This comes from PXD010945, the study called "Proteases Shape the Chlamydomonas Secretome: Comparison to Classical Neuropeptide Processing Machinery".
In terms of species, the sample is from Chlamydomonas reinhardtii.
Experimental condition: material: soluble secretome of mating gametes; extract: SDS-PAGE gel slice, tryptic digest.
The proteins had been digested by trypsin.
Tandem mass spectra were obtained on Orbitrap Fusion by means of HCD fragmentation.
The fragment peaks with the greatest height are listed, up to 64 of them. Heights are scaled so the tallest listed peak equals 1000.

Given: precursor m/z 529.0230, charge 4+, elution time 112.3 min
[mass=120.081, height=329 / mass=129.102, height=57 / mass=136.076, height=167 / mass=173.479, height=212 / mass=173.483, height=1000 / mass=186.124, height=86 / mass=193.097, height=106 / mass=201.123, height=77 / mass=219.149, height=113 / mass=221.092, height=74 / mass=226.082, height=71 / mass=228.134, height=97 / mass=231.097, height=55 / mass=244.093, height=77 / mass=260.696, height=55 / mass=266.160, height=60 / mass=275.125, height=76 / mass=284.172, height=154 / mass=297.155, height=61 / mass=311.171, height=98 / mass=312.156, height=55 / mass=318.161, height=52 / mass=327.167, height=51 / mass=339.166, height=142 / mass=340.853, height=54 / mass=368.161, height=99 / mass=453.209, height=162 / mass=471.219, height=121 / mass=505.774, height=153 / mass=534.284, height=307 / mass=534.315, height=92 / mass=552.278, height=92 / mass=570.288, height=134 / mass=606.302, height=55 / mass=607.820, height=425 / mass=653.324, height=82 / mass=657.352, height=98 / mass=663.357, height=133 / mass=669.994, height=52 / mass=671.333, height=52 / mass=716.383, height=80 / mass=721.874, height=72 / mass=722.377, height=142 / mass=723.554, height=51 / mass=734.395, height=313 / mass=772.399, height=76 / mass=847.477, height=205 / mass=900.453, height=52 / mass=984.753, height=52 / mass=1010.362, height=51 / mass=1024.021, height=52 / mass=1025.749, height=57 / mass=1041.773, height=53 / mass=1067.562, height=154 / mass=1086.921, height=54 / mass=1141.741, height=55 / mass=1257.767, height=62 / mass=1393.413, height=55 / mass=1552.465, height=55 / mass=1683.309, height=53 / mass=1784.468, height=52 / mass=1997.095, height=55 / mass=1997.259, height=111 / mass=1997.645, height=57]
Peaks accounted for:
- y2 +HK, 284.172
- y4 +LH, 534.315
- y5 +E, 663.357
- y6 +A, 734.395
- y7 +L, 847.477
- y8^2+ +Y, 505.774
- y9 +G, 1067.562
- y9^2+, 534.284
- y10^2+ +F, 607.820
- y11^2+ +V, 657.352
- y12^2+ +E, 721.874
- y13^2+ +T, 772.399
- b2 +EN, 244.093
- b4 +IN, 471.219
- b5 +V, 570.288
- b6 +T, 671.333
- y1-H2O, 129.102
- y2-H2O, 266.160
- y6-H2O, 716.383
- b2-H2O, 226.082
- b3-H2O, 339.166
- b4-H2O, 453.209
- b5-H2O, 552.278
- b6-H2O, 653.324
- int. GY-CO, 193.097
- int. VT, 201.123
- int. GY, 221.092
- int. NI, 228.134
- int. TE, 231.097
- int. HH, 275.125
- int. FGY, 368.161
- immonium F, 120.081
- immonium Y, 136.076
Proposed peptides: {"ENINVTEVFGYLAELHHK": 0.99}
Mods: none | Chemical formula: C96H145N25O29 | Bonds covered: 13 of 17 | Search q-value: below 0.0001 | Species: Chlamydomonas reinhardtii | Observed mass: 2112.063 Da